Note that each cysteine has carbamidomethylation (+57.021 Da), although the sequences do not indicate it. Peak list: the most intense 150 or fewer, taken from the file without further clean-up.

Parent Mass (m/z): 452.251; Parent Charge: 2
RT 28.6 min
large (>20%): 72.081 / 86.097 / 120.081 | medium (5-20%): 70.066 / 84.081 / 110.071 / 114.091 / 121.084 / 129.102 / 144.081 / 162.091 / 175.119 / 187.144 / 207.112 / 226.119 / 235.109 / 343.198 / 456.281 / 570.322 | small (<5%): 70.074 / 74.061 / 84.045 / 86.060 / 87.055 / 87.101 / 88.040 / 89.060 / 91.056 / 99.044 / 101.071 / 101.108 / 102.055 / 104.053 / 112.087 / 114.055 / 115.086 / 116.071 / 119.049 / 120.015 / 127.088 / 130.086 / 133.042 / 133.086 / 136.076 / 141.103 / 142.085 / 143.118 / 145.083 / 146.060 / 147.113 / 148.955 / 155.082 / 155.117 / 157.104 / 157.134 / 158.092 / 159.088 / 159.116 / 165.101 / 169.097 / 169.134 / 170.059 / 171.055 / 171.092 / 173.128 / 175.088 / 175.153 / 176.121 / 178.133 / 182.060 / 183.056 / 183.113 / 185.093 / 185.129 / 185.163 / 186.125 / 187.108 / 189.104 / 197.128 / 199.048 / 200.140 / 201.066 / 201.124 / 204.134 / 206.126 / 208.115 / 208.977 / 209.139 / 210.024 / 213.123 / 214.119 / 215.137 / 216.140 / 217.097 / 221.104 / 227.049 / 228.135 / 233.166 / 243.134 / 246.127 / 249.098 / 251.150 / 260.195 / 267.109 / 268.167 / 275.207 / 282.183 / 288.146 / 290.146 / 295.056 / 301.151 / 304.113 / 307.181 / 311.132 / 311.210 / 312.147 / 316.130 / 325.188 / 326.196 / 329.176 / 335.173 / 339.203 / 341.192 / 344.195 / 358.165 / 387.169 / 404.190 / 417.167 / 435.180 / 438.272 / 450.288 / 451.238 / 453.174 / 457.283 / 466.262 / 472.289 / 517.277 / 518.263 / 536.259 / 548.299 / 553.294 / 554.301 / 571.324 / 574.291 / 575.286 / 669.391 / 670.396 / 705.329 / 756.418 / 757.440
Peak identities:
120.081: Imm-F
86.097: Imm-L/I
72.081: Imm-V
207.112: a2
129.102: y1-18
456.281: y4
343.198: y3
570.322: y5
84.081: Imm-K-17
235.109: b2
121.084: Imm-F isotope
669.391: y6
325.188: y3-18
169.097: int. SV-18
147.113: y1
756.418: y7
200.140: int. NL-28
553.294: y5-17
301.151: int. SVN
214.119: int. VN
217.097: b2-18
187.108: int. SV
130.086: y1-17
87.055: Imm-N
457.283: y4 isotope
571.324: y5 isotope
228.135: int. NL
208.115: a2 isotope
87.101: Imm-L/I isotope
554.301: y5-17 isotope
186.125: int. VN-28
670.396: y6 isotope
326.196: y6-18^2+
438.272: y4-18
101.108: Imm-K
Ranking:
  FSVNLD[Dehydrated]VK | 0.85
Calculated monoisotopic mass: 902.4862 Da; Matched intensity: 52%; Bond coverage: 6 of 7; Taxon: Mus musculus; Precursor neutral mass: 902.487 Da; Order not shown by the fragments: D6-V7

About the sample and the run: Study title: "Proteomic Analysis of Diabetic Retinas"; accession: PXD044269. Taxonomy: Mus musculus. Sample conditions: strain: C57BL/6J; material: retina; extract: global proteome (no glycan enrichment). The peptides result from digestion with trypsin. The peptide ions were fragmented by HCD; the mass spectrometer was LTQ Orbitrap Velos.